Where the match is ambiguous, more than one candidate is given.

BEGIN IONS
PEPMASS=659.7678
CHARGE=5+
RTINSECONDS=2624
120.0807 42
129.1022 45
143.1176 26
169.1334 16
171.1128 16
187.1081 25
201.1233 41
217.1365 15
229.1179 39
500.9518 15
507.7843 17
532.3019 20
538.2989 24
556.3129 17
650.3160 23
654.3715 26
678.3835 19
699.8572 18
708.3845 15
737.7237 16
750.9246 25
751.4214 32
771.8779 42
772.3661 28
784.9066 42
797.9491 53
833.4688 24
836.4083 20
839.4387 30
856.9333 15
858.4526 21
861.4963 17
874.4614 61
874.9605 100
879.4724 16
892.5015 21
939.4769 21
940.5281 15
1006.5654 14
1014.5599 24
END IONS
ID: SLTHLHHALDACVLGLIPYIIPAHHNGLLR
Reliability: 60%
Close rivals: -
Annotation: y9 1014.5599, y9(2+) 507.7843, y13(2+) 750.9246, y13(3+) 500.9518, b2 201.1233, b12(2+) 650.3160, b13(2+) 699.8572, b15(2+) 784.9066, y13(2+) M+1 751.4214

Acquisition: Material from Akkermansia muciniphila ATCC BAA-835 was analysed. Experimental condition: strain: MucT (ATCC BAA-835); material: cells; medium: basal medium; treatment: vehicle control; time: 21 h. The peptides come from proteins digested with trypsin. Spectra from Orbitrap Exploris 480, fragmentation method HCD.